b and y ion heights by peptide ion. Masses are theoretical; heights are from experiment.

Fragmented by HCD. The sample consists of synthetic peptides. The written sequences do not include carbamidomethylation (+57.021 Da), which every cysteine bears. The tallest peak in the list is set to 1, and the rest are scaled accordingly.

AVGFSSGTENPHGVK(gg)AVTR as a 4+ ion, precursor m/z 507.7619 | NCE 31
- 171.113 = 0.71 <b(2)>
- 175.119 = 0.14 <y(1)>
- 228.134 = 0.25 <b(3)>
- 276.167 = 0.16 <y(2)>
- 344.709 = 0.06 <y(5) 2+>
- 375.235 = 0.20 <y(3)>
- 398.223 = 0.04 <y(10) 3+>
- 422.754 = 0.06 <y(7) 2+>
- 446.272 = 0.30 <y(4)>
- 491.283 = 0.59 <y(8) 2+>
- 539.809 = 0.64 <y(9) 2+>
- 549.267 = 0.04 <b(6)>
- 596.831 = 0.21 <y(10) 2+>
- 661.352 = 0.35 <y(11) 2+>
- 688.410 = 0.19 <y(5)>
- 711.876 = 0.29 <y(12) 2+>
- 740.387 = 0.93 <y(13) 2+>
- 783.903 = 0.53 <y(14) 2+>
- 787.478 = 0.09 <y(6)>
- 827.419 = 1.00 <y(15) 2+>
- 844.500 = 0.44 <y(7)>
- 981.559 = 0.10 <y(8)>
- 1078.612 = 0.24 <y(9)>

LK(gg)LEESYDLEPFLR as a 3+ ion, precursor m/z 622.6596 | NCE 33
- 175.119 = 0.10 <y(1)>
- 266.666 = 0.14 <y(4) 2+>
- 288.203 = 0.04 <y(2)>
- 356.229 = 0.07 <b(2)>
- 407.719 = 0.01 <b(6) 2+>
- 435.271 = 0.07 <y(3)>
- 469.313 = 0.04 <b(3)>
- 532.324 = 1.00 <y(4)>
- 546.764 = 0.03 <b(8) 2+>
- 598.356 = 0.06 <b(4)>
- 661.367 = 0.26 <y(5)>
- 727.398 = 0.08 <b(5)>
- 774.451 = 0.21 <y(6)>
- 814.430 = 0.16 <b(6)>
- 889.478 = 0.22 <y(7)>
- 977.494 = 0.04 <b(7)>
- 1052.541 = 0.03 <y(8)>
- 1092.521 = 0.22 <b(8)>
- 1205.605 = 0.03 <b(9)>
- 1334.647 = 0.01 <b(10)>

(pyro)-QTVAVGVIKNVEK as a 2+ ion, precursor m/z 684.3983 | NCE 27
- 147.113 = 0.15 <y(1)>
- 276.155 = 0.09 <y(2)>
- 312.155 = 0.21 <b(3)>
- 383.193 = 1.00 <b(4)>
- 443.771 = 0.15 <y(8) 2+>
- 482.261 = 0.26 <b(5)>
- 489.267 = 0.13 <y(4)>
- 493.306 = 0.19 <y(9) 2+>
- 528.824 = 0.20 <y(10) 2+>
- 539.282 = 0.20 <b(6)>
- 578.358 = 0.04 <y(11) 2+>
- 617.362 = 0.15 <y(5)>
- 638.351 = 0.10 <b(7)>
- 730.446 = 0.33 <y(6)>
- 751.435 = 0.02 <b(8)>
- 829.514 = 0.12 <y(7)>
- 886.536 = 1.00 <y(8)>
- 985.604 = 0.16 <y(9)>
- 993.573 = 0.04 <b(10)>
- 1056.641 = 0.06 <y(10)>
- 1092.641 = 0.07 <b(11)>
- 1221.684 = 0.11 <b(12)>

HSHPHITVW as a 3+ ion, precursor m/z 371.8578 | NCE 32
- 205.097 = 0.45 <y(1)>
- 225.098 = 0.37 <b(2)>
- 298.638 = 1.00 <b(5) 2+>
- 355.180 = 0.22 <b(6) 2+>
- 362.157 = 0.28 <b(3)>
- 405.704 = 0.11 <b(7) 2+>
- 459.210 = 0.08 <b(4)>
- 596.269 = 0.43 <b(5)>